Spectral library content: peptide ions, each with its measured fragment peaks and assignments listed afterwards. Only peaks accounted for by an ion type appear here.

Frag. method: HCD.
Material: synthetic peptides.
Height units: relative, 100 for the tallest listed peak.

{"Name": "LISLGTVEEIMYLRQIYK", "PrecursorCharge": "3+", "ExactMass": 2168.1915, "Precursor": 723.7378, "data": [[1356.734,17,"y10"],[1227.691,18,"y9"],[1114.599,15,"y8"],[983.570,13,"y7"],[972.517,83,"y16++ M+1"],[972.019,62,"y16++"],[963.501,15,"y16-NH3++"],[928.508,12,"y15++"],[871.952,37,"y14++"],[863.445,13,"y14-NH3++"],[314.209,14,"b3"],[310.177,16,"y2"],[258.143,12,"int(SLG)"],[227.175,25,"b2"],[201.123,32,"int(IS)"],[199.180,100,"a2"],[173.129,49,"int(IS-CO)"],[147.113,23,"y1"],[136.076,19,"imm Y"],[129.102,49,"y1-H2O"]]}
Match confidence: confident

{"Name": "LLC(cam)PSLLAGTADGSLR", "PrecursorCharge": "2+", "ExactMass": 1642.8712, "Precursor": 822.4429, "data": [[1417.710,6,"y14"],[1257.680,68,"y13"],[1073.593,5,"y11"],[1026.559,2,"b10"],[960.511,23,"y10"],[925.518,2,"b9"],[868.495,11,"b8"],[850.486,2,"b8-H2O"],[847.426,34,"y9"],[813.937,14,"precursor-NH3++"],[813.436,11,"precursor-H2O++"],[797.458,13,"b7"],[779.448,2,"b7-H2O"],[776.390,32,"y8"],[769.463,2,"a7"],[766.396,3,"y15++ M+1"],[765.901,2,"y15++"],[719.367,6,"y7"],[709.359,100,"y14++"],[700.353,5,"y14-H2O++"],[684.375,12,"b6"],[666.363,4,"b6-H2O"],[656.381,2,"a6"],[629.344,19,"y13++"],[620.339,2,"y13-H2O++"],[618.322,5,"y6"],[571.292,5,"b5"],[547.282,4,"y5"],[432.257,6,"y4"],[387.206,62,"b3"],[359.210,5,"a3"],[227.175,9,"b2"],[199.180,6,"a2"],[175.118,2,"y1"],[133.043,18,"imm C(cam)"]]}
Match confidence: confident

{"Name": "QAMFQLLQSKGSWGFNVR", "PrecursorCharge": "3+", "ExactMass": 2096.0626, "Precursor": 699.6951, "data": [[1265.639,24,"y11"],[1137.580,20,"y10"],[1050.550,14,"y9"],[949.494,25,"y16++"],[943.502,13,"b8-H2O M+1"],[942.490,13,"b8-H2O"],[922.453,71,"y8"],[883.977,21,"y15++"],[801.921,20,"y14-NH3++"],[778.399,19,"y6"],[746.409,35,"y13++"],[693.688,32,"precursor-H2O+++"],[689.873,16,"y12++"],[624.812,18,"y11-NH3++"],[624.318,25,"y11-H2O++"],[592.321,17,"y5"],[525.778,12,"y9++"],[276.134,17,"int(FQ)"],[242.149,16,"int(QL)"],[175.120,34,"y1"],[159.092,22,"imm W"],[120.081,100,"imm F"]]}
Match confidence: confident

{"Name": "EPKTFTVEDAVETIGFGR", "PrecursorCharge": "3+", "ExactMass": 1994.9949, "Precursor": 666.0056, "data": [[1118.543,10,"b10"],[1100.527,9,"b10-H2O"],[1064.538,10,"y10"],[1047.504,7,"b9"],[1029.486,11,"b9-H2O"],[949.509,10,"y9"],[878.474,31,"y8"],[785.419,22,"b7-H2O"],[779.405,100,"y7"],[761.396,25,"y7-H2O"],[686.352,21,"b6-H2O"],[650.361,71,"y6"],[585.303,12,"b5-H2O"],[549.316,36,"y5"],[438.235,9,"b4-H2O"],[436.230,77,"y4"],[419.202,9,"y4-NH3"],[379.208,12,"y3"],[344.143,7,"int(VED)"],[337.187,9,"b3-H2O"],[245.077,12,"int(ED)"],[232.140,11,"y2"],[229.118,12,"int(VE)"],[227.066,12,"int(ED-H2O)"],[215.113,10,"y2-NH3"],[201.123,15,"int(TV)"],[175.119,13,"y1"],[173.129,6,"int(TV-CO)"],[158.093,6,"y1-NH3"],[120.081,34,"imm F"]]}
Match confidence: confident

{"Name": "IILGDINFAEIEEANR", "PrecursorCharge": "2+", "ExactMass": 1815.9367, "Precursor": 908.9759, "data": [[1590.777,20,"y14"],[1477.693,32,"y13"],[1420.668,9,"y12"],[1328.722,4,"b12"],[1305.637,13,"y11"],[1199.662,7,"b11"],[1192.558,52,"y10"],[1086.578,10,"b10"],[1078.514,20,"y9"],[957.534,6,"b9"],[931.447,42,"y8"],[900.464,44,"precursor-NH3++"],[899.976,18,"precursor-H2O++"],[886.505,15,"b8"],[860.411,25,"y7"],[852.435,8,"y15++"],[795.891,100,"y14++"],[787.387,7,"y14-NH3++"],[786.890,4,"y14-H2O++"],[731.369,22,"y6"],[625.391,19,"b6"],[618.283,26,"y5"],[597.397,7,"a6"],[512.308,23,"b5"],[494.296,5,"b5-H2O"],[489.240,13,"y4"],[399.224,6,"int(ILGD)"],[360.198,10,"y3"],[340.260,14,"b3"],[289.161,7,"y2"],[286.140,4,"int(LGD)"],[227.175,40,"b2"],[199.180,19,"a2"]]}
Match confidence: confident